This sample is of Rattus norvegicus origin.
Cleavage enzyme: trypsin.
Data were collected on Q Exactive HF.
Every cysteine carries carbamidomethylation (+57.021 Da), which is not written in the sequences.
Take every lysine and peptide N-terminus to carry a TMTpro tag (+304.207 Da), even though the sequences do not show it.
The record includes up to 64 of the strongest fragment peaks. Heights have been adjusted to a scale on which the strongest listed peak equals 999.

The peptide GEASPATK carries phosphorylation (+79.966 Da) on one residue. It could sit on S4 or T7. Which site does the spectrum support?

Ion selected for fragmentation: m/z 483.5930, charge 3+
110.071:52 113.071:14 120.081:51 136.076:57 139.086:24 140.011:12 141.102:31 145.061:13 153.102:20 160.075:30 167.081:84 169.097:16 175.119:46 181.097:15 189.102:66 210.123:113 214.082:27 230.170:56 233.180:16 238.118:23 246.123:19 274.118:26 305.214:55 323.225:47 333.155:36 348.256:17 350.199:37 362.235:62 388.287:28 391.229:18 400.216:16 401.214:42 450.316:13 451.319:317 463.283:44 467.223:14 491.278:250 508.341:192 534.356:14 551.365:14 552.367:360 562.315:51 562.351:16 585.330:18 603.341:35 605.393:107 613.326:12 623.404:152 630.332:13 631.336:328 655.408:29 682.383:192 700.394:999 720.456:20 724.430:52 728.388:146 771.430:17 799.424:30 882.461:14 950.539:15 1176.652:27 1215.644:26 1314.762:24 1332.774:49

The ion evidence from y2 at 552.367, y3 at 623.404 and y4 at 720.456 matches a modified S4 and not a modification on T7. GEAS[Phospho]PATK, modified at S4.

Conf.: 0.99
Peak identities:
m/z 305.21: cleaved tag
m/z 362.24: b1
m/z 451.32: y1
m/z 463.28: a2
m/z 491.28: b2
m/z 534.36: y2-H2O
m/z 552.37: y2
m/z 562.32: b3
m/z 605.39: y3-H2O
m/z 623.40: y3
m/z 631.34: b4-H3PO4
m/z 720.46: y4
m/z 728.39: b5-H3PO4
m/z 799.42: b6-H3PO4